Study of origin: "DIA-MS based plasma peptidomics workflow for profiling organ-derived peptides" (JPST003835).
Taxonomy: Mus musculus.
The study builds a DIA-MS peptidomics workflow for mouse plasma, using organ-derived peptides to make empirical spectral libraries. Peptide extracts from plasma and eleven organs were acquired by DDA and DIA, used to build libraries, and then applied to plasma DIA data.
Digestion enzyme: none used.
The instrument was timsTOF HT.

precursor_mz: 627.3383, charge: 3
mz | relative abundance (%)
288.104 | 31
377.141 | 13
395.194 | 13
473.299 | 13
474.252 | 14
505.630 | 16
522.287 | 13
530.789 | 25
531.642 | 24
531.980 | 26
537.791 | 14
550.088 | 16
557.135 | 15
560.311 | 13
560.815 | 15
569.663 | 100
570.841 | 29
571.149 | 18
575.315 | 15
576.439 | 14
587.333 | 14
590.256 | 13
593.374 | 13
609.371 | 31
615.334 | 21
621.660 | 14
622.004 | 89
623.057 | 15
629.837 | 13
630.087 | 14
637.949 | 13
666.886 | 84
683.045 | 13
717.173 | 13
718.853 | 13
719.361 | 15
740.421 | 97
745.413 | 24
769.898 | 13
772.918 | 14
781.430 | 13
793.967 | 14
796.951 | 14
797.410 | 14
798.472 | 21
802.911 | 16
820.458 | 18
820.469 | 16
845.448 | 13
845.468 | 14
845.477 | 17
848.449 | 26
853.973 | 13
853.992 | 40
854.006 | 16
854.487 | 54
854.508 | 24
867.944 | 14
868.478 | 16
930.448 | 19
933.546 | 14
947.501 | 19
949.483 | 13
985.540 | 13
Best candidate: [Acetyl]-MNIFDRKINFDALLK [fairly confident]
Modified residues: acetylation on the N-terminus
Monoisotopic mass: 1879.0026 Da
Mass error: -5.1 ppm
Intensity explained: 45%
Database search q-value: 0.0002
Species: Mus musculus
Precursor neutral mass: 1878.993 Da
Order not shown by the fragments: R6-K7, N9-D11, A12-K15
Explained peaks: b2 288.10 | b8++ 530.79 | y13+++ 531.64 | y13+++ isotope 531.98 | y14+++ 569.66 | y10++ 609.37 | prec-NH3+++ 621.66 | y11++ 666.89 | b11++ 718.85 | b11++ isotope 719.36 | y12++ 740.42 | y13++ 796.95 | y7 820.46 | y14-NH3++ 845.47 | y14++ 853.99 | y14++ isotope 854.49 | b7-NH3 930.45 | y8 933.55